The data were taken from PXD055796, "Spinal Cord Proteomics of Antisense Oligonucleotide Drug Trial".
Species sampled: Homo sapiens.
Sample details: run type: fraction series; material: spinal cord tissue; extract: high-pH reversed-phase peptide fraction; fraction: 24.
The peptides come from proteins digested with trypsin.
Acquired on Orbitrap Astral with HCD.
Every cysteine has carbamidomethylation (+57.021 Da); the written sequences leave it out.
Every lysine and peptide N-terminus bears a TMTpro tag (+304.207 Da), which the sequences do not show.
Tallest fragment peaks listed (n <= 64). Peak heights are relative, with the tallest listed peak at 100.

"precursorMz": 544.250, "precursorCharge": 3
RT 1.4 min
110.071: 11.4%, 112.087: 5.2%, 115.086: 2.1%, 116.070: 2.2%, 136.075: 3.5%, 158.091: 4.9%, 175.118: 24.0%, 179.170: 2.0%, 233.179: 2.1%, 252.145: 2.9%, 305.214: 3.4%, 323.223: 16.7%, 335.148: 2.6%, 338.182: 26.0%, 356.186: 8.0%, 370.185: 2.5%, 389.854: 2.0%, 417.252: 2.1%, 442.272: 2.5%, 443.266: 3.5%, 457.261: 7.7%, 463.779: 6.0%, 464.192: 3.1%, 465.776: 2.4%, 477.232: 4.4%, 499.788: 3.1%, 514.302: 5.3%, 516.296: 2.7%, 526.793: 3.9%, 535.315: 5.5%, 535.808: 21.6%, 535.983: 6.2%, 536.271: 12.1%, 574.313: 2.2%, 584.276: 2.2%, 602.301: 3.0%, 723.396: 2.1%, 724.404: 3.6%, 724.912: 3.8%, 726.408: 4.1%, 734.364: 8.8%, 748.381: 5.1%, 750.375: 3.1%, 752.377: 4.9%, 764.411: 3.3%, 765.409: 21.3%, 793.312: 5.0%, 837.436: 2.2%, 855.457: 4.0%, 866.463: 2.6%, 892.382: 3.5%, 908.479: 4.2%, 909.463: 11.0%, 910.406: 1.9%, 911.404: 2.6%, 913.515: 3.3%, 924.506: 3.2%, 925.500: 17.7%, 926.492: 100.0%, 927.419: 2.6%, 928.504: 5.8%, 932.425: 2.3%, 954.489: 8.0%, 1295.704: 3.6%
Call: HCHVDVDECR
Estimated probability: 99%
Other possibilities: none close
Calculated monoisotopic mass: 1629.7312 Da | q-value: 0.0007 | From protein: Epidermal growth factor-like protein 8 (EGFL8, Q99944) | Location: 140-149 | Residues whose order the peaks leave open: V6-D7
Peak labels:
110.071: 11.4% Imm-H, 112.087: 5.2% Imm-R-17, 115.086: 2.1% unknown, 116.070: 2.2% unknown, 136.075: 3.5% unknown, 158.091: 4.9% y1-17, 175.118: 24.0% y1, 179.170: 2.0% unknown, 233.179: 2.1% unknown, 252.145: 2.9% unknown, 305.214: 3.4% intact tag, 323.223: 16.7% unknown, 335.148: 2.6% y2, 338.182: 26.0% unknown, 356.186: 8.0% unknown, 370.185: 2.5% b3^2, 389.854: 2.0% unknown, 417.252: 2.1% unknown, 442.272: 2.5% b1, 443.266: 3.5% unknown, 457.261: 7.7% unknown, 463.779: 6.0% unknown, 464.192: 3.1% y3, 465.776: 2.4% unknown, 477.232: 4.4% b5^2, 499.788: 3.1% unknown, 514.302: 5.3% unknown, 516.296: 2.7% unknown, 526.793: 3.9% unknown, 535.315: 5.5% unknown, 535.808: 21.6% unknown, 535.983: 6.2% unknown, 536.271: 12.1% unknown, 574.313: 2.2% a2, 584.276: 2.2% b7^2, 602.301: 3.0% b2, 723.396: 2.1% unknown, 724.404: 3.6% unknown, 724.912: 3.8% unknown, 726.408: 4.1% unknown, 734.364: 8.8% unknown, 748.381: 5.1% unknown, 750.375: 3.1% unknown, 752.377: 4.9% unknown, 764.411: 3.3% unknown, 765.409: 21.3% unknown, 793.312: 5.0% y6, 837.436: 2.2% unknown, 855.457: 4.0% unknown, 866.463: 2.6% unknown, 892.382: 3.5% y7, 908.479: 4.2% unknown, 909.463: 11.0% unknown, 910.406: 1.9% unknown, 911.404: 2.6% unknown, 913.515: 3.3% unknown, 924.506: 3.2% unknown, 925.500: 17.7% unknown, 926.492: 100.0% unknown, 927.419: 2.6% unknown, 928.504: 5.8% unknown, 932.425: 2.3% unknown, 954.489: 8.0% unknown, 1295.704: 3.6% unknown